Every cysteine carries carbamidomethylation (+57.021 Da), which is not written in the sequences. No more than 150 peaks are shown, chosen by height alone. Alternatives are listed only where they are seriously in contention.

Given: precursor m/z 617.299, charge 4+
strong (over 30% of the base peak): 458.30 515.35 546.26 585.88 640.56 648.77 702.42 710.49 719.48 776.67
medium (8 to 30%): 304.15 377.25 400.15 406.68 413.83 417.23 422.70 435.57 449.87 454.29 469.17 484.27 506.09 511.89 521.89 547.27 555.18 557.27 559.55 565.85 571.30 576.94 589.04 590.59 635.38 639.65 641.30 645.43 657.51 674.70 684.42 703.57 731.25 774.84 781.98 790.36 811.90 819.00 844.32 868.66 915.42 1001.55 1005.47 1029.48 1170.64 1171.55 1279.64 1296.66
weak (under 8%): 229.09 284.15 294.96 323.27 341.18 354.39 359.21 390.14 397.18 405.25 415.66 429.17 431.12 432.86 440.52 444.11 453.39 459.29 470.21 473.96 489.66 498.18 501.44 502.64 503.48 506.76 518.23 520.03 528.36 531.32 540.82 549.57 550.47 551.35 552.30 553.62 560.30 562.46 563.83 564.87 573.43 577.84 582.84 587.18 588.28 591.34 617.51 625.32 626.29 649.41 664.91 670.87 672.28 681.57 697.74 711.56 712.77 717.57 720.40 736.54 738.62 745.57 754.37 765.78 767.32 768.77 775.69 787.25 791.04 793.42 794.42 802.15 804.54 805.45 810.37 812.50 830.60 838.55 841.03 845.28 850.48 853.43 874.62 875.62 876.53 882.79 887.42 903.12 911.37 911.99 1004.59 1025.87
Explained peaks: 304.15 [y2], 417.23 [y3], 546.26 [y4], 645.43 [y5], 702.42 [y6], 1170.64 [y10], 585.88 [y10++], 635.38 [y11++], 670.87 [y12++], 719.48 [y13++], 776.67 [y14++], 811.90 [y15++], 868.66 [y16++], 571.30 [b6], 731.25 [b7], 844.32 [b8], 422.70 [b8++], 915.42 [b9], 458.30 [b9++], 1029.48 [b10], 515.35 [b10++], 1296.66 [b13], 648.77 [b13++], 790.36 [b15++], 819.00 [b16++], 710.49 [y13-H2O++], 547.27 [y4 iso1], 703.57 [y6 iso1], 845.28 [b8 iso1], 1171.55 [y10 iso1]
Likeliest peptide: RGNAGDCLANPAVPWGQGVEIER - very high, 99%
Chemical formula: C104H164N34O34S
Calculated mass: 2465.1870 Da
Bond coverage: 15 of 22
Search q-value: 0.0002
Precursor neutral mass: 2465.167 Da
Order not fixed by the main ion series: R1-D6, P14-W15, E22-R23

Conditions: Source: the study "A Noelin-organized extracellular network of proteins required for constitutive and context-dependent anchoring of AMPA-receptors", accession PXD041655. The study's record names Mus musculus and Rattus norvegicus. Sample conditions: method: Orbitrap Elite, nanoLC-MS/MS, CID top-10, positive; genotype: wild type; treatment: affinity purification with anti-GluA1-4 antibody mix. Proteins were digested with trypsin. Spectra were acquired by CID fragmentation. Fragment masses are of low resolution, good to about 0.5 m/z.